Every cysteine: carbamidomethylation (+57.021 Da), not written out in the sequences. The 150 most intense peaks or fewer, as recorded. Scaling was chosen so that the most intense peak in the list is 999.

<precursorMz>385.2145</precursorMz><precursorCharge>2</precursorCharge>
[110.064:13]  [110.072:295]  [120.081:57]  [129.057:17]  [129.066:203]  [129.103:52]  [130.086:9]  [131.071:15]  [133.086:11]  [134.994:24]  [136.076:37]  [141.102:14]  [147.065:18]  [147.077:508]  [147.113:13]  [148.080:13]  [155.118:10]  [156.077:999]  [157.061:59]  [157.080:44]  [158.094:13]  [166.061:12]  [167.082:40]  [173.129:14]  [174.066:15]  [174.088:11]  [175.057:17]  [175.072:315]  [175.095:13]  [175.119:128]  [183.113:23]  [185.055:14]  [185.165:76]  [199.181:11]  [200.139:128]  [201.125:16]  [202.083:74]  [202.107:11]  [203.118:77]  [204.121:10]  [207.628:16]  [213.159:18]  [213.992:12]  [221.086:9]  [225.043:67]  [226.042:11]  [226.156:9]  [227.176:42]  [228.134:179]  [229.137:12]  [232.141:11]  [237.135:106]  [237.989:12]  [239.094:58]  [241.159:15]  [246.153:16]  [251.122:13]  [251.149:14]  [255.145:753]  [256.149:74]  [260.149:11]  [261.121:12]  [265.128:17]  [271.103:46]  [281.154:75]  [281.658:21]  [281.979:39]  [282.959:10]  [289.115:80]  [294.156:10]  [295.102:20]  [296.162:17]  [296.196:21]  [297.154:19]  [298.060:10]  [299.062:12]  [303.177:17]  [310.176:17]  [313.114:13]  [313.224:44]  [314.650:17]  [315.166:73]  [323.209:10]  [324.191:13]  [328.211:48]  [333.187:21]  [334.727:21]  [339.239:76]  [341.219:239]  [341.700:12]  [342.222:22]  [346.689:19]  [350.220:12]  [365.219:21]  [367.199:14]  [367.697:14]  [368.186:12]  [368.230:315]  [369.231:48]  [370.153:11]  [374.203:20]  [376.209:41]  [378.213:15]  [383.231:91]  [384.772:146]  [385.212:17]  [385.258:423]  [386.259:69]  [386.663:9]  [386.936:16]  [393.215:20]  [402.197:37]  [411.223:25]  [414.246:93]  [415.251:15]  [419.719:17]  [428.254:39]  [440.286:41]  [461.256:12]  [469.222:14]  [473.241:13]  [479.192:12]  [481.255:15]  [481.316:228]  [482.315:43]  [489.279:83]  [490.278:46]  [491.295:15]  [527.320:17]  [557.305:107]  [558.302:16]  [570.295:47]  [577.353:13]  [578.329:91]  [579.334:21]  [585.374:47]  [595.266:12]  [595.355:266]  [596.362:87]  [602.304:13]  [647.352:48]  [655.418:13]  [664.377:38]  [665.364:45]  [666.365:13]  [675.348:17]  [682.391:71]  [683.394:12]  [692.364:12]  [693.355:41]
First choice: SSNLIVH, 65%; or SSNLLVH, 30%
Mass alone cannot separate the I and L versions.
Measured neutral mass: 768.414 Da
Interpreted peaks, assuming the first:
110.072: Imm-H
147.077: a2
148.080: a2 iso1
156.077: y1
157.061: b2-H2O
157.080: y1 iso1
174.088: int SN-CO
175.072: b2
185.165: int IV-CO
199.181: int LI-CO
200.139: int NL-CO
202.083: int SN
213.159: int IV
227.176: int LI
228.134: int NL
229.137: int NL iso1
237.135: y2-H2O
241.159: y4++
255.145: y2
256.149: y2 iso1
261.121: a3
271.103: b3-H2O
289.115: b3
297.154: int SNL-H2O
315.166: int SNL
333.187: y6-NH3++
341.219: int NLI
341.700: y6++
342.222: int NLI iso1
350.220: y3-H2O
368.230: y3
369.231: y3 iso1
374.203: a4
376.209: prec-H2O++
385.212: prec++
402.197: b4
440.286: int NLIV
481.316: y4
482.315: y4 iso1
578.329: y5-NH3
579.334: y5-NH3 iso1
595.355: y5
596.362: y5 iso1
664.377: y6-H2O
665.364: y6-NH3
666.365: y6-NH3 iso1
682.391: y6
683.394: y6 iso1

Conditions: The specimen is from Homo sapiens. Fragmentation mode: HCD.